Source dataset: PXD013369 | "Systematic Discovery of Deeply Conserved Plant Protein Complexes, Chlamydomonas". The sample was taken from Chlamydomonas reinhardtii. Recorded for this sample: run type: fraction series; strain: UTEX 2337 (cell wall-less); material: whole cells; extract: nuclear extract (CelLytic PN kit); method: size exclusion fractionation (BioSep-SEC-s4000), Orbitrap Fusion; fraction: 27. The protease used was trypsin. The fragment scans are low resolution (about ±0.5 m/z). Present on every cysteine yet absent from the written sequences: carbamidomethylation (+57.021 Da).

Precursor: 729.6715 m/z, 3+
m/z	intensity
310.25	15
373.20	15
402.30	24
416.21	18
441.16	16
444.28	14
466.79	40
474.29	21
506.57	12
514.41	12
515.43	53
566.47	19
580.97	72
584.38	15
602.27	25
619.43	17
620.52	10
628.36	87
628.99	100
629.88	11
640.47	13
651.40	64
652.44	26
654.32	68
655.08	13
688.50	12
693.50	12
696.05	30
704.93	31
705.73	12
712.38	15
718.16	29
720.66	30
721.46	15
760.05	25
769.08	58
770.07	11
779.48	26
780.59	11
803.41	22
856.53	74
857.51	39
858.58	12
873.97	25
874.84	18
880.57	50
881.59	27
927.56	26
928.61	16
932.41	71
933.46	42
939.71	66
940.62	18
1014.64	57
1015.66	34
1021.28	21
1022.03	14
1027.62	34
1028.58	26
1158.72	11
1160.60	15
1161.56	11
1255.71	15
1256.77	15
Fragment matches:
| m/z | ion |
|---|---|
| 310.25 | y2 +YK |
| 651.40 | y5 +PLM |
| 779.48 | y6 +Q |
| 880.57 | y7 +T |
| 1027.62 | y8 +F |
| 514.41 | y8(2+) |
| 1158.72 | y9 +M |
| 1255.71 | y10 +P |
| 628.36 | y10(2+) |
| 688.50 | b6 |
| 803.41 | b7 +D |
| 402.30 | b7(2+) |
| 932.41 | b8 +E |
| 466.79 | b8(2+) |
| 515.43 | b9(2+) +P |
| 1160.60 | b10 +M |
| 580.97 | b10(2+) |
| 654.32 | b11(2+) +F |
| 704.93 | b12(2+) +T |
| 769.08 | b13(2+) +Q |
| 873.97 | b15(2+) +PL |
| 939.71 | b16(2+) +M |
| 1021.28 | b17(2+) +Y |
| 696.05 | b12-H2O(2+) |
| 760.05 | b13-H2O(2+) |
| 441.16 | y3 or y7(2+) |
| 652.44 | y5 M+1 |
| 780.59 | y6 M+1 |
| 881.59 | y7 M+1 |
| 933.46 | b8 M+1 |
| 1028.58 | y8 M+1 |
| 1161.56 | b10 M+1 |
Best match: HGHNEIDEPMFTQPLMYK
Est. probability: 99%
Monoisotopic mass: 2185.9925 Da | Matched intensity: 60% | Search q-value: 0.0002 | From protein: 2-oxoglutarate dehydrogenase, mitochondrial (CHLRE_12g537200v5, A0A2K3D581) | Protein positions: 508-525 | Species: Chlamydomonas reinhardtii | Neutral mass: 2185.993 Da